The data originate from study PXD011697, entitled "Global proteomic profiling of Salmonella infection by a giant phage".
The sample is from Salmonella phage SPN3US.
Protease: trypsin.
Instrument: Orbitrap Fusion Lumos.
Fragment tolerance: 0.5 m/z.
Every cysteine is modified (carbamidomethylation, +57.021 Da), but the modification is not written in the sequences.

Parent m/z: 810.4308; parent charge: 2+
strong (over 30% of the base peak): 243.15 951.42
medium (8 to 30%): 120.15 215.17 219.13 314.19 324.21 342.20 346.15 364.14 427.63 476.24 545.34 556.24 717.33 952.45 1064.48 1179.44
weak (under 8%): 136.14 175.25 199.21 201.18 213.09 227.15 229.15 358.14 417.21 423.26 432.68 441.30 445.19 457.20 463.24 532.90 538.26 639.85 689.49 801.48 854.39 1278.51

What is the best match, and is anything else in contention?
EIVVDIPHGDAWLR 99%

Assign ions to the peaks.
| m/z | ion |
|---|---|
| 175.25 | y1 |
| 215.17 | a2 |
| 243.15 | b2 |
| 314.19 | a3 |
| 324.21 | b3-H2O |
| 342.20 | b3 |
| 423.26 | b4-H2O |
| 427.63 | y7^2 |
| 441.30 | b4 |
| 457.20 | y3-NH3 |
| 476.24 | y8^2 |
| 532.90 | y9^2 |
| 538.26 | b5-H2O |
| 545.34 | y4 |
| 556.24 | b5 |
| 639.85 | y11^2 |
| 689.49 | y12^2 |
| 717.33 | y6 |
| 801.48 | parent-H2O^2 |
| 854.39 | y7 |
| 951.42 | y8 |
| 952.45 | y8 13C |
| 1064.48 | y9 |
| 1179.44 | y10 |
| 1278.51 | y11 |

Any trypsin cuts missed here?
Zero.

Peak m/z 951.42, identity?
Peak at m/z 951.42, assigned y8: the last 8 residues (PHGDAWLR), charge 1+.

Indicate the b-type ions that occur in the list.
b2, b3, b4 and b5.

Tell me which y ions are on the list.
y1, y4, y6, y7, y8, y9, y10, y11 and y12.